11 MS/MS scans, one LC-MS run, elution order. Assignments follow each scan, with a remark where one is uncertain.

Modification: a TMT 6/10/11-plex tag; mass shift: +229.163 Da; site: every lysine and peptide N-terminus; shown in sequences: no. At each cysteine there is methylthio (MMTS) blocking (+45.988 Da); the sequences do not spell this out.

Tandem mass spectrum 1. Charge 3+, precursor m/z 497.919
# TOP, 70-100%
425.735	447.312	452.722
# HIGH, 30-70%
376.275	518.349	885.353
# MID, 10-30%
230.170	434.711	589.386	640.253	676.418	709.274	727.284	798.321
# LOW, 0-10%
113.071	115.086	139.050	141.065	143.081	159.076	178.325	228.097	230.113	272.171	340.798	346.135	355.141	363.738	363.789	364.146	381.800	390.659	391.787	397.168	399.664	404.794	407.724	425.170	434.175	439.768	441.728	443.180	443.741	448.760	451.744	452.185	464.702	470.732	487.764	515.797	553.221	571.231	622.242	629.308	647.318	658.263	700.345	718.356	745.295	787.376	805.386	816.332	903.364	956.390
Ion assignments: y1 (376.28), y2 (447.31), y3 (518.35), y4 (589.39), y5 (676.42), b1 (397.17), b3 (571.23), b4 (658.26), b5 (745.30), b6 (816.33), b7 (903.36), b3-18 (553.22), b4-18 (640.25), b5-98 (647.32), b5-18 (727.28), b6-98 (718.36), b6-18 (798.32), b7-98 (805.39), b7-18 (885.35), b8-18 (956.39), internal AA-28 (115.09), internal SA-18 (141.07), internal AA (143.08), internal SA (159.08), internal ASA (230.11), whole tag (230.17)
Match: S(+79.97)SSSSASAAAK
Estimated confidence: 0.85
Runners-up: SS(+79.97)SSSASAAAK (0.15)
Localization is not certain.
Molecular formula: C52[13C]8H105N14[15N]2O25P; Matched intensity: 51%; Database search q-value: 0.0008; Organism: Mus musculus

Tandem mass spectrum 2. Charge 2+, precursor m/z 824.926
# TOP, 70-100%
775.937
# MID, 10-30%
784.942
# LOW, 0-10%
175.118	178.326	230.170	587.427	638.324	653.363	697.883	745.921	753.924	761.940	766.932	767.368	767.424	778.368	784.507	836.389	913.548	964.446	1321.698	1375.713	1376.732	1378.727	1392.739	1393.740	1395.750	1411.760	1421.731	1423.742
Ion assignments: y1 (175.12), y5 (638.32), y6 (767.37), b1 (587.43), y7-98 (836.39), y8-98 (964.45), b3-98 (784.51), b4-98 (913.55), b7-98^2+ (653.36), b8-98 (1376.73), precursor-98^2+ (775.94), whole tag (230.17)
Match: KQS(+79.97)EYTQAR
Estimated confidence: 0.98
Runners-up: none
Molecular formula: C62[13C]8H116N17[15N]2O24P; Matched intensity: 64%; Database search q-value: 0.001; Organism: Mus musculus

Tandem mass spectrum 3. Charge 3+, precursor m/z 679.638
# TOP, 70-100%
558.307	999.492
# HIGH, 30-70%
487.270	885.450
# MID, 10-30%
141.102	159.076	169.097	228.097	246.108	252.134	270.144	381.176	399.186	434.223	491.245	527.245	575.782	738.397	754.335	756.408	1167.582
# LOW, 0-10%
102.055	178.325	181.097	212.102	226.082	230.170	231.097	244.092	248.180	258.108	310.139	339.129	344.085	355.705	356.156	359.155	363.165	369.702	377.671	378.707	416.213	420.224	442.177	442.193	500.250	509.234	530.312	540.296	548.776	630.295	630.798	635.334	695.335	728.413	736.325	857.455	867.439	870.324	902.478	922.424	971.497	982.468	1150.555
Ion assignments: y3 (344.09), y8 (870.32), b3 (487.27), b4 (558.31), b6 (756.41), b7 (885.45), b8 (999.49), b10 (1167.58), y2-98 (159.08), y3-98 (246.11), b4-18 (540.30), b6-18 (738.40), b7-18 (867.44), b8-17 (982.47), b10-17 (1150.56), a4 (530.31), a6 (728.41), a7 (857.46), a8 (971.50), internal AP-28 (141.10), internal AP (169.10), internal NP (212.10), internal EN-18 (226.08), internal TE (231.10), internal EN (244.09), internal APT-18 (252.13), internal EQ (258.11), internal APT (270.14), internal TEQ (359.16), internal EAPT (399.19), internal PTEN (442.19), internal PATEQ (527.25), imm(E) (102.06), whole tag (230.17)
Match: AGEAPTENPAPATEQSS(+79.97)A
Estimated confidence: 0.65
Runners-up: AGEAPTENPAPATEQS(+79.97)SA (0.20)
Localization is not certain.
Organism: Mus musculus

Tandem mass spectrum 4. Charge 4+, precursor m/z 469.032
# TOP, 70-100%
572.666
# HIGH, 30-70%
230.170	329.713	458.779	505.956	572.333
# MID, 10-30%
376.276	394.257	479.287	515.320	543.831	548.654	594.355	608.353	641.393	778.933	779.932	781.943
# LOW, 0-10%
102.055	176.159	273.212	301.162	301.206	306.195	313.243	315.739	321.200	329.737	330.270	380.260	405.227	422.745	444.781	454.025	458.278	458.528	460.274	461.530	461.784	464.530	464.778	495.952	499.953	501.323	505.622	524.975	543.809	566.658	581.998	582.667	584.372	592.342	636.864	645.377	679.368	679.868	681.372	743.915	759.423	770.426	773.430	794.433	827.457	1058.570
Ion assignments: y1 (376.28), y4^2+ (329.71), y6^2+ (422.75), y7^2+ (479.29), y8^2+ (543.81), y10^3+ (524.98), b1 (301.21), b2^2+ (329.74), b3^2+ (394.26), b4^2+ (458.78), b5^2+ (515.32), b6^2+ (543.83), b7^2+ (608.35), b8^2+ (636.86), b10^3+ (499.95), y3-17 (584.37), y4-17 (641.39), y4-17^2+ (321.20), y6-17 (827.46), a1 (273.21), precursor-18^4+ (464.53), precursor-17^4+ (464.78), imm(E) (102.06), whole tag (230.17)
Match: AKEELGEGS(-18.01)RK
Estimated confidence: 0.90
Runners-up: none
Molecular formula: C73[13C]12H144N19[15N]3O24; Matched intensity: 42%; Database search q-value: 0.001; Organism: Mus musculus

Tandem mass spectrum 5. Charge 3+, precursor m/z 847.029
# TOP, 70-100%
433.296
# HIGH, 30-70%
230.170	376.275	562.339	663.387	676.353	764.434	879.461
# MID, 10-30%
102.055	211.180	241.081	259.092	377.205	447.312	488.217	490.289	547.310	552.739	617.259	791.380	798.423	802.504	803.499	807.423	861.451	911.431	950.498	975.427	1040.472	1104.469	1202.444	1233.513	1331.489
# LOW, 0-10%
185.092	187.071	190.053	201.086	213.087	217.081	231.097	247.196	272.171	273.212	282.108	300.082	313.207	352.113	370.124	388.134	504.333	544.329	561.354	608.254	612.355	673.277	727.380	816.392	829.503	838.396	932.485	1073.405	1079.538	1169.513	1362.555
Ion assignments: y1 (376.28), y2 (433.30), y3 (562.34), y4 (663.39), y5 (764.43), y6 (879.46), y7 (950.50), y8 (1079.54), b1 (377.21), b2 (490.29), b3 (547.31), b4 (676.35), b5 (791.38), b7 (1073.41), b8 (1202.44), b9 (1331.49), y3-18 (544.33), y6-18 (861.45), y7-18 (932.49), b4-64 (612.36), b5-64 (727.38), b7-98 (975.43), b8-98 (1104.47), b9-98 (1233.51), b10-98 (1362.56), internal GE (187.07), internal EA (201.09), internal TE-18 (213.09), internal N(+0.98)T (217.08), internal TE (231.10), internal EE-18 (241.08), internal EE (259.09), internal EEE-18 (370.12), internal EEE (388.13), imm(E) (102.06), whole tag (230.17)
Match: M(+15.99)LGEDS(+79.97)DEEEEAN(+0.98)TTEGK
Estimated confidence: 0.90
Runners-up: none
Molecular formula: C93[13C]8H162N21[15N]2O48PS; Matched intensity: 71%; Organism: Mus musculus

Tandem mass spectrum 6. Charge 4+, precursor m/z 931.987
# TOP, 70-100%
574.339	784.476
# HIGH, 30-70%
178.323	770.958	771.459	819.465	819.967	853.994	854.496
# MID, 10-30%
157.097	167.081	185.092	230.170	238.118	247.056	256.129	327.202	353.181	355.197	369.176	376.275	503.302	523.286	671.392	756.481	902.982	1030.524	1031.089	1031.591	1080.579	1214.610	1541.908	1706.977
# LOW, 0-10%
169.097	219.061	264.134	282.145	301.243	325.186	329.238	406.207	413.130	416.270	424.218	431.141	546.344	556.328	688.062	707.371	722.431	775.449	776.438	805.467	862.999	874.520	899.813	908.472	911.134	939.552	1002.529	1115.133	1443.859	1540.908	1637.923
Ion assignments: y1 (376.28), y5 (775.45), y6 (874.52), y9 (1443.86), y9^2+ (722.43), y10 (1540.91), y10^2+ (770.96), y12^2+ (863.00), b1 (329.24), b2 (416.27), b3 (503.30), b4 (574.34), b5 (671.39), b6 (784.48), b8 (1030.52), b10 (1214.61), y11-18^2+ (805.47), y12-18 (1706.98), y12-18^2+ (853.99), y16-98^2+ (1031.09), y18-98^2+ (1115.13), b4-18 (556.33), a1 (301.24), a4 (546.34), a6 (756.48), a8 (1002.53), internal PS-28 (157.10), internal PS-18 (167.08), internal AP (169.10), internal PS (185.09), internal PC-28 (219.06), internal SAP-18 (238.12), internal PC (247.06), internal SAP (256.13), internal PSP-18 (264.13), internal PSP (282.15), internal PSPA (353.18), internal AVPS (355.20), internal PSPS (369.18), internal PCPS (431.14), whole tag (230.17), y10^2+ 13C (771.46), y12-18^2+ 13C (854.50), y16-98^2+ 13C (1031.59), y10 13C (1541.91)
Match: VSSAPIPCPSPSPAPS(+79.97)AVPSPPKN(+0.98)VAAEQK
Estimated confidence: 0.90
Runners-up: none
Molecular formula: C153[13C]12H270N36[15N]3O51PS2; Matched intensity: 78%; Organism: Mus musculus

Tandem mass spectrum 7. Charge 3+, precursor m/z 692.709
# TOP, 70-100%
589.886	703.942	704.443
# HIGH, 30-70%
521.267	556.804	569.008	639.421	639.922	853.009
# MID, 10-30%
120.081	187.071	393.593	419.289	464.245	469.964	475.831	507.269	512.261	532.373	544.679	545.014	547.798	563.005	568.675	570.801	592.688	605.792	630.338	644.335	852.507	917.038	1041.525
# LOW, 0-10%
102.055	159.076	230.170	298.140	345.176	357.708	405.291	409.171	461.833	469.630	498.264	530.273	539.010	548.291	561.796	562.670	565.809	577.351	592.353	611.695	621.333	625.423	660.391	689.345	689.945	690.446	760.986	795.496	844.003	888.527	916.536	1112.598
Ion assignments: b3^2+ (419.29), b4^2+ (475.83), b5^2+ (532.37), b6^2+ (589.89), b7^2+ (639.42), y2-18 (187.07), imm(E) (102.06), whole tag (230.17), b7^2+ 13C (639.92)
Match: KLHIIDVQLS(+79.97)DAGE
Estimated confidence: 0.35
Runners-up: something unlisted (0.65)

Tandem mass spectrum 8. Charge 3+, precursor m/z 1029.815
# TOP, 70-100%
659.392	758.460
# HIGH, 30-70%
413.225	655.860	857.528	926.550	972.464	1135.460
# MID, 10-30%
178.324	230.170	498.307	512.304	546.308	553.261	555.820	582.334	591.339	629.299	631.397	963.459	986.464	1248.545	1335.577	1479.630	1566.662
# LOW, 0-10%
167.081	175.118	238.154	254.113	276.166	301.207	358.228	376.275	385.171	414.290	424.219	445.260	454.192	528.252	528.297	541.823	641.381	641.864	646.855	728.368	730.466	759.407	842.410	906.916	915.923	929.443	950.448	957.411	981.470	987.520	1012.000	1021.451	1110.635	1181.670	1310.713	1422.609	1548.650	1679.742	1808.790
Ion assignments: y1 (175.12), y2 (276.17), y3 (413.23), y4 (528.25), y5 (629.30), y6 (728.37), y7 (842.41), y8 (929.44), y9 (986.46), y10 (1135.46), y11 (1248.55), y12 (1335.58), y13 (1422.61), y14 (1479.63), y15 (1566.66), y16 (1679.74), y17 (1808.79), b2 (358.23), b3 (445.26), b4 (546.31), b5 (659.39), b6 (758.46), b7 (857.53), y15-18 (1548.65), b4-18 (528.30), b5-18 (641.38), b8-18 (926.55), b10-98 (1110.64), b11-98 (1181.67), b12-98 (1310.71), a5 (631.40), a6 (730.47), whole tag (230.17)
Match: GASTLVVSPS(+79.97)AQ(+0.98)LSGSSLCGSNVTDHTR
Estimated confidence: 0.60
Runners-up: GASTLVVS(+79.97)PSAQLSGSSLCGSNVTDHTR isolated at M+1 (0.30)
Organism: Mus musculus

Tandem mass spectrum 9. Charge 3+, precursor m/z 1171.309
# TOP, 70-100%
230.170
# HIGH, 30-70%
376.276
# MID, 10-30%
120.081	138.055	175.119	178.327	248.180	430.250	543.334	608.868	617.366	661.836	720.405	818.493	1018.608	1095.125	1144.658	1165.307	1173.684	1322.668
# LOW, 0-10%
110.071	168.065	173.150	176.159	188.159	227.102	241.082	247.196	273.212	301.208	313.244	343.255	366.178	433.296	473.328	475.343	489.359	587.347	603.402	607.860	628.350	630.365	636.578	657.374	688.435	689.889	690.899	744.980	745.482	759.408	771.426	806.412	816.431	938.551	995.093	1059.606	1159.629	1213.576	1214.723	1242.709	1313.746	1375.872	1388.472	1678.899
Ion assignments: y1 (376.28), y2 (489.36), y3 (603.40), y5 (818.49), y7 (1018.61), y8 (1375.87), y8^2+ (688.44), y9^2+ (744.98), y12^2+ (938.55), y13^2+ (995.09), y14^2+ (1059.61), y15^2+ (1095.13), b1 (301.21), b2 (430.25), b3 (543.33), b4 (630.37), b5 (759.41), b6 (816.43), b7 (1173.68), b7^2+ (587.35), a1 (273.21), precursor-17^3+ (1165.31), whole tag (230.17), y9^2+ 13C (745.48)
Match: AELSEGKCAELEEELKTVTNNLK isolated at M+1
Estimated confidence: 0.99
Runners-up: none
Molecular formula: C140[13C]16H264N32[15N]4O49S2; Matched intensity: 49%; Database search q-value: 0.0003; Organism: Mus musculus

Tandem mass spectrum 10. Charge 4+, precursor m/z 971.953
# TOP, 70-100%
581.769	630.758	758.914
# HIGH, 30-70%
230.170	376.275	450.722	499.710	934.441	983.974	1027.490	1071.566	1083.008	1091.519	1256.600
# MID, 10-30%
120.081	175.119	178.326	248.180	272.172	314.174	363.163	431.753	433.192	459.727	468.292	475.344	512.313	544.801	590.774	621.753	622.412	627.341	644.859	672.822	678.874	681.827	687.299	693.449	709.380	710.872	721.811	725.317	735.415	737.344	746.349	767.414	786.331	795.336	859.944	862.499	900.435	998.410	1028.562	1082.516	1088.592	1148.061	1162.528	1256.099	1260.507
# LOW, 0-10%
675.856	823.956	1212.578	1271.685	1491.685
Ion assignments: y1 (175.12), y2 (272.17), y4 (468.29), y7 (862.50), y7^2+ (431.75), y9 (1088.59), y9^2+ (544.80), y11^2+ (644.86), y12^2+ (709.38), y13^2+ (758.91), y15^2+ (859.94), y16^2+ (934.44), y17^2+ (983.97), y18^2+ (1027.49), y19^2+ (1091.52), y20^2+ (1148.06), y21^2+ (1212.58), y22^2+ (1256.10), b4 (725.32), b4^2+ (363.16), b7 (998.41), b7^2+ (499.71), b9 (1260.51), b9^2+ (630.76), b10^2+ (687.30), b12^2+ (795.34), y9-17 (1071.57), y11-17 (1271.69), y19-18^2+ (1082.52), y19-17^2+ (1083.01), b3-98 (512.31), b4-98 (627.34), b4-98^2+ (314.17), b6-18^2+ (433.19), b7-98 (900.44), b7-98^2+ (450.72), b9-98 (1162.53), b9-98^2+ (581.77), b9-18^2+ (621.75), b11-98^2+ (681.83), b11-18^2+ (721.81), b12-98 (1491.69), b12-98^2+ (746.35), b12-18^2+ (786.33), imm(F) (120.08), whole tag (230.17), y22^2+ 13C (1256.60)
Match: RGS(+79.97)DASDFDISEIQSVCSDVETVPQ(+0.98)THRPVPR isolated at M+1
Estimated confidence: 0.90
Runners-up: none
Molecular formula: C156[13C]4H257N45[15N]O60PS2; Matched intensity: 81%; Organism: Mus musculus

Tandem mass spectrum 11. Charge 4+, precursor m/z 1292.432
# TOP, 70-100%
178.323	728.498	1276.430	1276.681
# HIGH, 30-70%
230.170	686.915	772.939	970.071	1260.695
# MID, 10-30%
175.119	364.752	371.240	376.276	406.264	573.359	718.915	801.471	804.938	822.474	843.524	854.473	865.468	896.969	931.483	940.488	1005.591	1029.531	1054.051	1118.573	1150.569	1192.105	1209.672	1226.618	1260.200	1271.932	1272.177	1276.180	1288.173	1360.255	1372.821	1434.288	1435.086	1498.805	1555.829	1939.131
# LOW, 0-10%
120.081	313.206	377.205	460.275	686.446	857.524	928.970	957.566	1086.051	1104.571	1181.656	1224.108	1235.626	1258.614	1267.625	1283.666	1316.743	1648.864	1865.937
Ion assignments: y1 (175.12), y3 (371.24), y4 (728.50), y4^2+ (364.75), y5 (843.52), y6 (957.57), y13 (1939.13), y13^2+ (970.07), y14^2+ (1005.59), y18^2+ (1209.67), y19^2+ (1260.20), y20^2+ (1316.74), y21^2+ (1360.26), b1 (377.21), b5 (865.47), b8^2+ (718.92), b10^2+ (804.94), b11^2+ (854.47), b12^2+ (928.97), b15^2+ (1086.05), b16^2+ (1150.57), b17^2+ (1224.11), b18^2+ (1267.63), b2-64 (460.28), b3-64 (573.36), b4-64 (686.45), b5-64 (801.47), b8-64 (1372.82), b18-18^2+ (1258.61), precursor-64^4+ (1276.18), imm(F) (120.08), whole tag (230.17), y19^2+ 13C (1260.70), precursor-64^4+ 13C (1276.43), precursor-64^4+ 13C2 (1276.68)
Match: M(+15.99)FIIDKVDGDVCSLNEFSITGSTYAPEGEVLKNDKPVR isolated at M+1
Estimated confidence: 0.98
Runners-up: none
Molecular formula: C217[13C]16H374N50[15N]4O70S3; Matched intensity: 60%; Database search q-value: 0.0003; Organism: Mus musculus

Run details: Derived from Mus musculus. Experimental condition: strain: C57BL/6J; material: quadriceps muscle; extract: TiO2 phosphopeptide enrichment (acetyl-lysine flow-through); sex: female; mixed groups: young, aged, aged + Corylin, pooled reference. Cleaved with trypsin. The spectra were recorded on Orbitrap Fusion Lumos.